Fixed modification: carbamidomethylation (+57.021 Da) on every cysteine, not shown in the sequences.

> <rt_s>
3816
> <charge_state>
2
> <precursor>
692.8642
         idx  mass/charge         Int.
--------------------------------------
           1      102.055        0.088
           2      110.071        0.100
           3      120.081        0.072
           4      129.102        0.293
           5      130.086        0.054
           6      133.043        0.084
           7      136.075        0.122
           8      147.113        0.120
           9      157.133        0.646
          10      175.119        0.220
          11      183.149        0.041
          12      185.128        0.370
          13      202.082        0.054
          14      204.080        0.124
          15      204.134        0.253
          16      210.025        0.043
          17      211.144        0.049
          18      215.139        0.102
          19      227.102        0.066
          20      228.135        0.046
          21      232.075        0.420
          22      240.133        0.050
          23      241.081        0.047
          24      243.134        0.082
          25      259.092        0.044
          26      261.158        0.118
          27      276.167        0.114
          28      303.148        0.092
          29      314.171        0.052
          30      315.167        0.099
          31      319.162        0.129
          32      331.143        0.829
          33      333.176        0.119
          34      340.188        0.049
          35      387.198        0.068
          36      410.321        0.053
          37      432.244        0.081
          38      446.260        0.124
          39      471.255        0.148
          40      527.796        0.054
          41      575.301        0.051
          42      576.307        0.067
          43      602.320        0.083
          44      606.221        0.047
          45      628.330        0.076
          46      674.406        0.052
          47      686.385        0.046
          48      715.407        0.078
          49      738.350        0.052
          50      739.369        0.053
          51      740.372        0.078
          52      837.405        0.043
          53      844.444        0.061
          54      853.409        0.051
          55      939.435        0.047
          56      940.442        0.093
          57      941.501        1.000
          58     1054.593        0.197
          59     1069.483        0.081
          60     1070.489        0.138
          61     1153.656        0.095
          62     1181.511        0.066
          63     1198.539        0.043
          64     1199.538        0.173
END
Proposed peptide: CAVLPEISKPDR, 99%
Monoisotopic mass: 1383.7180 Da; Error: -3.0 ppm; Share of listed intensity explained: 47%; Backbone bonds with an ion: 8 of 11; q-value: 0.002; Protein match: Translocon Sec61/SecY plug domain-containing protein (DPMN_023268, A0A9D4RBL5); Measured neutral mass: 1383.714 Da; Residues the ladder does not order: C1-A2, S8-K9, P10-D11
Interpreted peaks: y1 at 175.119; y3 at 387.198; y5 at 602.320; y6 at 715.407; y7 at 844.444; y8 at 941.501; y8++ at 471.255; y9 at 1054.593; y9++ at 527.796; y10 at 1153.656; b2 at 232.075; b3 at 331.143; a1 at 133.043; a2 at 204.080; a3 at 303.148; int LP-CO at 183.149; int LP at 211.144; int EI-CO at 215.139; int PE at 227.102; int EI at 243.134; int LPE at 340.188; immonium E at 102.055

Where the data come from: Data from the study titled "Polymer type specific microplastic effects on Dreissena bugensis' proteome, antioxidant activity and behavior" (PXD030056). Sample origin: Dreissena rostriformis bugensis. Conditions of this sample: material: digestive gland. The protein sample was treated with trypsin for digestion. For these measurements the instrument was Q Exactive HF-X.